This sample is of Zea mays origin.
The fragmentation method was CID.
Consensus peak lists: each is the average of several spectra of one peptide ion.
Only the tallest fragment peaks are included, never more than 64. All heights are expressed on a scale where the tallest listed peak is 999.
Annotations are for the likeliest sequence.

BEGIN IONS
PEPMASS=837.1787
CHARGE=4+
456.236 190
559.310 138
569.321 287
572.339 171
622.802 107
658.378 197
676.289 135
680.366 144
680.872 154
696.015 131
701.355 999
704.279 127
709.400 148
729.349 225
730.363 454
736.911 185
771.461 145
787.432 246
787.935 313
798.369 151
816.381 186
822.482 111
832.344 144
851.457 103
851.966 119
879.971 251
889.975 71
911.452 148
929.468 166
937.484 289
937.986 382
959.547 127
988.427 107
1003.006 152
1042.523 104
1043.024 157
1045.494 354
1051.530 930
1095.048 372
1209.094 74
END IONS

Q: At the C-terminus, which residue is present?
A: R = arginine.

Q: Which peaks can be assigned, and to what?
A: 456.24 is b4, 569.32 is b5, 572.34 is y5, 680.37 is y12(2+), 680.87 is y12(2+) iso1, 701.36 is y19(3+), 709.40 is y6, 729.35 is b6, 730.36 is y20(3+), 736.91 is y13(2+), 787.43 is y14(2+), 787.94 is y14(2+) iso1, 798.37 is b7-H2O, 816.38 is b7, 822.48 is y7, 851.46 is y15(2+), 851.97 is y15(2+) iso1, 879.97 is y16(2+), 911.45 is b8-H2O, 929.47 is b8, 937.48 is y17(2+), 937.99 is y17(2+) iso1, 959.55 is y8, 1003.01 is y18(2+), 1042.52 is y19-H2O(2+), 1043.02 is y19-NH3(2+), 1051.53 is y19(2+), 1095.05 is y20(2+), 1209.09 is y22(2+)

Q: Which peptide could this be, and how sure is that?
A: {"IVQDLC(+57.02)SLDISPMDGQTLTDALHLHGINIR": "99%"}